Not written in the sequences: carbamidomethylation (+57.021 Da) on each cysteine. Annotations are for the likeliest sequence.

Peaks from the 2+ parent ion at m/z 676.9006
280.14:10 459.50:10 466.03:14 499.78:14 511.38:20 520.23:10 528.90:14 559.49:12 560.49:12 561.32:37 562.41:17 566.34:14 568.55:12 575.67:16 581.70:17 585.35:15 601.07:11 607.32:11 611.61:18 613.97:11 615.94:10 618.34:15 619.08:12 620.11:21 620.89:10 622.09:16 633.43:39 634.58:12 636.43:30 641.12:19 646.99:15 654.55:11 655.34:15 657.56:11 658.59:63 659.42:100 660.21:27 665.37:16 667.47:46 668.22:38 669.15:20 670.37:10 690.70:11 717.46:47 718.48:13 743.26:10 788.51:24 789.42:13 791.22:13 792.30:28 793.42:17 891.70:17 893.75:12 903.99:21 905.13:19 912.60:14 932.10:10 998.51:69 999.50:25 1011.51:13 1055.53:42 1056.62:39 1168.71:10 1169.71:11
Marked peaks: y5 at 561.32 | y7 +GV at 717.46 | y8 +A at 788.51 | y10 +PL at 998.51 | y10++ at 499.78 | y11 +G at 1055.53 | y12 +L at 1168.71 | y13++ +P at 633.43 | b7 at 636.43 | b9 +GV at 792.30 | b3-H2O at 280.14 | b7-H2O at 618.34 | prec-H2O++ at 667.47 | y5 isotope at 562.41 | y7 isotope at 718.48 | y8 isotope at 789.42 | b9 isotope at 793.42 | y10 isotope at 999.50
Best candidate: SPLGPLAGVPFGIK [99%]
Molecular formula: C65H105N15O16 | Mass error: +0.2 ppm | Bond coverage: 7 of 13 | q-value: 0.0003 | From protein: Glutamyl-tRNA(Gln) amidotransferase subunit A, chloroplastic/mitochondrial (GATA, A0A8T2UCS9) | Order taken from the database: P5-L6, G8-V9, P10-K14

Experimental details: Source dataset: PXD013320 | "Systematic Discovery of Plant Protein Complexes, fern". Source organism: Ceratopteris richardii. Sample conditions: run type: fraction series; material: frond extract; extract: native extract, size exclusion chromatography. Peptides were generated by digestion with trypsin. Spectra from Orbitrap Fusion. The fragment scans are low resolution (about ±0.5 m/z).